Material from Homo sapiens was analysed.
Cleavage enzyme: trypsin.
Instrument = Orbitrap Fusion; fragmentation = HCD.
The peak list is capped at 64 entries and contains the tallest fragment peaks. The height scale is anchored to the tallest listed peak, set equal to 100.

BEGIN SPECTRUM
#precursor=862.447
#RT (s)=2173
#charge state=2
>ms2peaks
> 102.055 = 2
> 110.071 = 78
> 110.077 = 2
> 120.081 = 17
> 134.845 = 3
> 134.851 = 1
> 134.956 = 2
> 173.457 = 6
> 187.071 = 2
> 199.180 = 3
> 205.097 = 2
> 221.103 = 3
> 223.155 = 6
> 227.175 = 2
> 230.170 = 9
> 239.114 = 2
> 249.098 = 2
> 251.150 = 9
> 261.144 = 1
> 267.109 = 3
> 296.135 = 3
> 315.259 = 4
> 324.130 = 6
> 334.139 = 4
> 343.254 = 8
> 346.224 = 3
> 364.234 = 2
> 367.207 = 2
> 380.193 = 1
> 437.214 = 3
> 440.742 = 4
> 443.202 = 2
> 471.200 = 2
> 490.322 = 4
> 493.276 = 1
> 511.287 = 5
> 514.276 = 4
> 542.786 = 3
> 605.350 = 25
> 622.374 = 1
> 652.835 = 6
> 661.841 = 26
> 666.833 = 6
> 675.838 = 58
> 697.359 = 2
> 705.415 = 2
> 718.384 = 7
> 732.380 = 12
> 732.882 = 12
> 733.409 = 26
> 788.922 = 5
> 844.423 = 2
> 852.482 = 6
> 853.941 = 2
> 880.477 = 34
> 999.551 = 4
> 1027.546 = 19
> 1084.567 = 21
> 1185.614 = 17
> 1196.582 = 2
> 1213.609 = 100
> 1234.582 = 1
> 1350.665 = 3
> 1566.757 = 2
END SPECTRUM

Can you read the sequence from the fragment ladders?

The precursor's neutral mass is 1722.879 Da, given m/z 862.447 and charge 2+.

y fragments, read from the C-terminus, starting with one water and one proton (19.018):
y2 261.144: +242.126 = a gap consistent with E + L/I
y4 511.287: +250.143 = a gap consistent with H + L/I
y 844.423: +333.136 = a gap consistent with F + W
y 1234.582: +390.159 = a gap (residues unknown)
From: last y ion; to: whole peptide (MH+); difference: 489.30 = a gap consistent with F + L/I, after taking off the terminal +229.16

Here is the b series, read from the N-terminus and starting from a proton (1.007):
b1 343.254: +342.247 = L/I with the terminal +229.16
b2 490.322: +147.068 = F
b3 605.350: +115.028 = D
b4 733.409: +128.059 = Q
b5 880.477: +147.068 = F
b6 1027.546: +147.069 = F
b7 1084.567: +57.021 = G
b8 1213.609: +129.042 = E
b9 1350.665: +137.056 = H
Whole peptide (MH+, less water) minus the last b ion: 355.21 = a gap (residues unknown)

Between the cleavages of b 1350.665 and y 261.144, by the precursor mass: 113.09 = L/I

What the steps support is [TMT6plex]-LFDQFFGEHL[gap 242.126]; they leave the rest open. Leu and Ile weigh the same, so both are written L.

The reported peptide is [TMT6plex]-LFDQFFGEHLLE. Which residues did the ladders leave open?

242.126 Da is LE, whose residues add up to 242.127.
The whole peptide comes to 1722.882 Da, against 1722.879 measured.

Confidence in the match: 99%
Ion assignments: 1213.61 -> b8, 110.07 -> H immonium, 675.84 -> b9^2, 880.48 -> b5, 733.41 -> b4, 605.35 -> b3, 1084.57 -> b7, 1027.55 -> b6, 120.08 -> F immonium, 1185.61 -> a8, 732.88 -> b10^2 13C, 732.38 -> b10^2, 251.15 -> int(HL), 230.17 -> whole tag, 343.25 -> b1, 223.16 -> int(HL-CO), 324.13 -> int(GEH), 852.48 -> a5, 666.83 -> b9-H2O^2, 511.29 -> y4, 788.92 -> b11^2, 999.55 -> a6, 490.32 -> b2, 315.26 -> a1, 334.14 -> int(FGE), 267.11 -> int(EH), 199.18 -> int(LL-CO), 1350.67 -> b9, 437.21 -> int(GEHL), 102.06 -> E immonium, 227.18 -> int(LL), 187.07 -> int(GE), 471.20 -> int(FGEH), 705.42 -> a4, 239.11 -> int(EH-CO), 1196.58 -> b8-NH3, 205.10 -> int(FG), 364.23 -> int(HLL), 249.10 -> int(EH-H2O), 853.94 -> p-NH3^2, 844.42 -> y7, 380.19 -> int(EHL), 493.28 -> y4-H2O, 1234.58 -> y10, 261.14 -> y2